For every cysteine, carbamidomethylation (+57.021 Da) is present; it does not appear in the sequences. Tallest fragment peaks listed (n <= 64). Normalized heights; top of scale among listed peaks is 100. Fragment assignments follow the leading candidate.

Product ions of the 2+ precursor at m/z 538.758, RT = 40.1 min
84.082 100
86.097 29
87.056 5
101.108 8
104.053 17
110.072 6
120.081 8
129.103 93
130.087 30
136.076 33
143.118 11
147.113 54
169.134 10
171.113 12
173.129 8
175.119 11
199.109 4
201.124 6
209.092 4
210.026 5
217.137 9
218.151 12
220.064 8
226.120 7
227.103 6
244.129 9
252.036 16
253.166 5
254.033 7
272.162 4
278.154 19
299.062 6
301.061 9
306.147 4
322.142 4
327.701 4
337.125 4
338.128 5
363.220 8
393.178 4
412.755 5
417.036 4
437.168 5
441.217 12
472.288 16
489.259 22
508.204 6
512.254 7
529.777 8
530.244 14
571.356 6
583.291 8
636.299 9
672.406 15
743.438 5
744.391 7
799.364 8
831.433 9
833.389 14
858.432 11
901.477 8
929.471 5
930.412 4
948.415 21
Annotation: 147.113: y1, 278.154: y2, 441.217: y3, 512.254: y4, 583.291: y5, 833.389: y7, 948.415: y8, 244.129: b2, 636.299: b6, 799.364: b7, 930.412: b8, 129.103: y1-H2O, 130.087: y1-NH3, 226.120: b2-H2O, 227.103: b2-NH3, 101.108: a1, 530.244: precursor-NH3 2+, 306.147: internal-YAA, 322.142: internal-SYA, 393.178: internal-SYAA, 437.168: internal-DSYA, 84.082: imm K-NH3, 104.053: imm M, 136.076: imm Y
Best candidate: KDSYAAYMK
Estimated confidence: confident
Mods: none | Molecular formula: C48H73N11O15S | Monoisotopic mass: 1075.5008 Da | Bond coverage: 7 of 8 | Precursor neutral mass: 1075.501 Da | Order not shown by the fragments: S3-Y4

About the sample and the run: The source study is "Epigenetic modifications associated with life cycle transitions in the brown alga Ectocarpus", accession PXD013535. Sampled organism(s): Ectocarpus siliculosus. Recorded for this sample: strain: Ec32; material: histones from isolated nuclei; extract: acid-extracted histones, SDS-PAGE gel band, protease digest. The proteins underwent trypsin digestion. Acquisition: HCD on Q Exactive HF-X.